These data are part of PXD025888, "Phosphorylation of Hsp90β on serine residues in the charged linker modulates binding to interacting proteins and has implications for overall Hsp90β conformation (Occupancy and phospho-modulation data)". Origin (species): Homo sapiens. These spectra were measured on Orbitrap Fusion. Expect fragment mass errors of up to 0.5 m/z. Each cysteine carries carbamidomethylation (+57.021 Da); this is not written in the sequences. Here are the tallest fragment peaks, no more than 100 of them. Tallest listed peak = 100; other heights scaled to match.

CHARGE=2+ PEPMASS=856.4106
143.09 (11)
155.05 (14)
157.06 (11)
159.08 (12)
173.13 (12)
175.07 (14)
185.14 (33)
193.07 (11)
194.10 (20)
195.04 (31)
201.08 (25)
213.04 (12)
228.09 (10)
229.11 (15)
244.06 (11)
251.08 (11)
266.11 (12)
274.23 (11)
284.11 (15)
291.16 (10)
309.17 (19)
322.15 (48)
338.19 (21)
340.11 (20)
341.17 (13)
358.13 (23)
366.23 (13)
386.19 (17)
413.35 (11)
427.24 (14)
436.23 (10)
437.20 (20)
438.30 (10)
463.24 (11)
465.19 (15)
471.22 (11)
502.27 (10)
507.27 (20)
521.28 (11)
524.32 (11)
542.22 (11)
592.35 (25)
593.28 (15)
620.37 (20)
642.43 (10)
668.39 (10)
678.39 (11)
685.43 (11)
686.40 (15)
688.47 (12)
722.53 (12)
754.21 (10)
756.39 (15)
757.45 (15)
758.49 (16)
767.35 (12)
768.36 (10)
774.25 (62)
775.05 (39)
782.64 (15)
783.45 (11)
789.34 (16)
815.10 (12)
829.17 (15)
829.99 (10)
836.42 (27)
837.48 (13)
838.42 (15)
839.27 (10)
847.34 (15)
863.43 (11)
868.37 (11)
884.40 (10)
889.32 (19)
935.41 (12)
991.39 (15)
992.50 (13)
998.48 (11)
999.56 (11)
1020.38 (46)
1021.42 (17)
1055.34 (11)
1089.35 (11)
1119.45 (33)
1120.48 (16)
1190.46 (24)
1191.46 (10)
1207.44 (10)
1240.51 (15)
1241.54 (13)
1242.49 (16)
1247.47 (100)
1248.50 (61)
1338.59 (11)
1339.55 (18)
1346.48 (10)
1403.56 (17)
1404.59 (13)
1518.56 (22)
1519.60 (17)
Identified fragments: 185.14 (y1 +R(+10)); 427.24 (y3 +LE); 774.25 (y6 +SME); 889.32 (y7 +D); 1020.38 (y8 +M); 1119.45 (y9 +V); 1190.46 (y10 +A); 1247.47 (y11 +G); 1346.48 (y12 +V); 1403.56 (y13 +G); 1518.56 (y14 +D); 194.10 (b2 +GK(+8)); 309.17 (b3 +D); 366.23 (b4 +G); 465.19 (b5 +V); 593.28 (b7 +GA); 291.16 (b3-H2O); 437.20 (a5); 847.34 (parent-H2O++); 1021.42 (y8 M+1); 1120.48 (y9 M+1); 1191.46 (y10 M+1); 1248.50 (y11 M+1); 1404.59 (y13 M+1); 1519.60 (y14 M+1)
Interpretation: GK(+8)DGVGAVMDSMELER(+10)
P(correct): 99%
Protein: Elongation factor G, mitochondrial (GFM1, Q96RP9)
Residues: 81-96
Observed mass: 1710.807 Da